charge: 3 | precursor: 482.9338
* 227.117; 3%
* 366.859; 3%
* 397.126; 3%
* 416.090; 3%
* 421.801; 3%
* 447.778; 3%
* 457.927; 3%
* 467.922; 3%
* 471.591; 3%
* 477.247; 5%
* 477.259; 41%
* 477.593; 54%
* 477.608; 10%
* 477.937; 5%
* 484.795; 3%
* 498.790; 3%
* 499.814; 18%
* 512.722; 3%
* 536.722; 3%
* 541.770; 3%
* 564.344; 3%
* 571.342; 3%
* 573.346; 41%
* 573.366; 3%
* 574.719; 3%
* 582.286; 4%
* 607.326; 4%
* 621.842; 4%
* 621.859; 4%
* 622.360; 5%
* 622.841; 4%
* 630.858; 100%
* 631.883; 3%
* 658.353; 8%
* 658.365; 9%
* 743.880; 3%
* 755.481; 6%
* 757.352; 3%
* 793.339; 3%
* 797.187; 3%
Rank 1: WDFSRPGIRLLS
Probability correct: 0.90
Modifications: none; Elemental formula: C67H103N19O17; Calculated monoisotopic mass: 1445.7779 Da; Mass error: +1.1 ppm; Matched intensity: 70%; Bonds covered: 4 of 11; Observed mass: 1445.780 Da; Order taken from the database: S4-R5, P6-S12
Labelled peaks: 630.858 is y11++ | 477.593 is precursor-NH3+++ iso1 | 573.346 is y10++ | 477.259 is precursor-NH3+++ | 499.814 is y9++ | 755.481 is y7 | 622.360 is y11-H2O++ iso1 | 621.859 is y11-H2O++ | 564.344 is y10-H2O++ | 447.778 is y8-NH3++

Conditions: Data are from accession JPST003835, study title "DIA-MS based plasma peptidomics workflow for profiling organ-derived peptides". The biological material was derived from Mus musculus. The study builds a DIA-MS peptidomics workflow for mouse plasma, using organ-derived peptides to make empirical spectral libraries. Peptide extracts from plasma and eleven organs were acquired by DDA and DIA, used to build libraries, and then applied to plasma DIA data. Conditions of this sample: material: liver; extract: endogenous peptide extract. No protease was added before measurement. For these measurements the instrument was timsTOF HT.